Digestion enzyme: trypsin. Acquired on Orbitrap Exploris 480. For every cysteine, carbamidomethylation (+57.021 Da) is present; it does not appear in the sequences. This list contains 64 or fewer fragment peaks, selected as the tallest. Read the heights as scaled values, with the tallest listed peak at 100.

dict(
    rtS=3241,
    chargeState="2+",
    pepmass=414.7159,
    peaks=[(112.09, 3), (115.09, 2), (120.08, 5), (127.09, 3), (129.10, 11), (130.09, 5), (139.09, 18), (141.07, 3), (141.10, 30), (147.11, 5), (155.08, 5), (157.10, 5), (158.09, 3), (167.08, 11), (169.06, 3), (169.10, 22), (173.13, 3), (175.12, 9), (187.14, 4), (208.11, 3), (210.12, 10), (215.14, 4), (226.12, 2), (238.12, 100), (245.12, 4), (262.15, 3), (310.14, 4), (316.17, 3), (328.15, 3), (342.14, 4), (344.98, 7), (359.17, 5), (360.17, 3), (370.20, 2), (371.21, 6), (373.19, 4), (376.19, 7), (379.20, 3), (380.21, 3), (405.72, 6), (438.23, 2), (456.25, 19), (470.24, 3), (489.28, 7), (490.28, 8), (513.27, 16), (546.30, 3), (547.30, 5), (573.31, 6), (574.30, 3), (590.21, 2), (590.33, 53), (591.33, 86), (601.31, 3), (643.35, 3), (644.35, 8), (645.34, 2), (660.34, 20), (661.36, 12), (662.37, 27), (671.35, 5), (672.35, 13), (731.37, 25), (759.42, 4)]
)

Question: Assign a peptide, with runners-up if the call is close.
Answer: PAFGPPDK
Certainty: 0.99
Other candidates: none in contention

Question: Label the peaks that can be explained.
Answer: {"y1": 147.11, "y4": 456.25, "y5": 513.27, "y6": 660.34, "y7": 731.37, "b2": 169.10, "b3": 316.17, "b4": 373.19, "b5": 470.24, "y1-H2O": 129.10, "y1-NH3": 130.09, "y4-H2O": 438.23, "a2": 141.10, "int(PPD)": 310.14, "imm(F)": 120.08}

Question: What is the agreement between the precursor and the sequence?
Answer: The theoretical m/z is 414.7162, which gives an error of -0.6 ppm.

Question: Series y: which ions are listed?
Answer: y1, y4, y5, y6 and y7.